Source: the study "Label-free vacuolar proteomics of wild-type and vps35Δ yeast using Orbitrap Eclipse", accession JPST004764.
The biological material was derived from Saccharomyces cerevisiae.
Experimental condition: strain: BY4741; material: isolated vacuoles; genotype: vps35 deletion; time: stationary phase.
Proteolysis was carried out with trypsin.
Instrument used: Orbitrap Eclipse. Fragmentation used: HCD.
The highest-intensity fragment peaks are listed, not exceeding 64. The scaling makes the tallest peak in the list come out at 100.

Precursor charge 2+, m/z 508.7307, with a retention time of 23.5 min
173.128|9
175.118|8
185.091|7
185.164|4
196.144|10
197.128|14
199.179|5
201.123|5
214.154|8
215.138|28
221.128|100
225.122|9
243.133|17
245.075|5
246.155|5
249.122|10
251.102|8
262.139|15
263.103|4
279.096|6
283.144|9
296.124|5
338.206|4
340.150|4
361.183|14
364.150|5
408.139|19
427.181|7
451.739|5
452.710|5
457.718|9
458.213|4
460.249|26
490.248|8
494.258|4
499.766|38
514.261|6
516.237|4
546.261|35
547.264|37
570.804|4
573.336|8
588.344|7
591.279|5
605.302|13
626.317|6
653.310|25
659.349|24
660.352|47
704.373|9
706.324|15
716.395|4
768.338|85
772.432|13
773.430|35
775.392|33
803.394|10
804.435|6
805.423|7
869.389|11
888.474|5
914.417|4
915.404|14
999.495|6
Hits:
- TFDYEVDK (confidence 0.98)
Mods: none; Elemental formula: C46H65N9O17; Monoisotopic mass: 1015.4498 Da; Precursor error: -2.9 ppm; Protein match: Actin-related protein 4 (ARP4, P80428); Residues: 220-227; Taxon: Saccharomyces cerevisiae; Observed mass: 1015.447 Da; Stretches of unproven order: E5-V6, D7-K8
Fragment ions: 221.128 -> a2 | 249.122 -> b2 | 262.139 -> y2 | 364.150 -> b3 | 408.139 -> internal DYE | 490.248 -> y4 | 653.310 -> y5 | 768.338 -> y6 | 915.404 -> y7